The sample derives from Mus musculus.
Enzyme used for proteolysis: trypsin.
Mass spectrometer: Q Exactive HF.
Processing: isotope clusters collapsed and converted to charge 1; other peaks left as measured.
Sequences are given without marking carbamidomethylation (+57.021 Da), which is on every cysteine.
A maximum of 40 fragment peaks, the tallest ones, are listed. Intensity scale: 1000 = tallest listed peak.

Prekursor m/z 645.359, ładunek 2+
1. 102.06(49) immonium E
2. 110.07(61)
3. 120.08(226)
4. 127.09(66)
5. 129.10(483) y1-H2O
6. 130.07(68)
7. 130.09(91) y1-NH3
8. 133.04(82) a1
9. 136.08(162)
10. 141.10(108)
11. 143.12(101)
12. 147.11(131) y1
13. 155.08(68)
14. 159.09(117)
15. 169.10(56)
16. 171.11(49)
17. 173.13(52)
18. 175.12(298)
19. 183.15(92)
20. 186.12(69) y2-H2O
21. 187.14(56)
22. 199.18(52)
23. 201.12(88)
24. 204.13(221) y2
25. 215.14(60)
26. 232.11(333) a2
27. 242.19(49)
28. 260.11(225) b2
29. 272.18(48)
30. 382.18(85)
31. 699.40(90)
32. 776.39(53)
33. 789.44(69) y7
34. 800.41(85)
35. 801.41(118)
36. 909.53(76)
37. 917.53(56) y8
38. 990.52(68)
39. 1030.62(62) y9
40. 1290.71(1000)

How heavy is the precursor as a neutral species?
Applying (m/z − 1.00728) × 2 yields 1288.703 Da.

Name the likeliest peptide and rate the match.
CVLKELETLGK
Reliability: 0.99
Also possible: none in contention

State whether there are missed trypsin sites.
1 found, after K4.

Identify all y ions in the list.
y1, y2, y7, y8 and y9.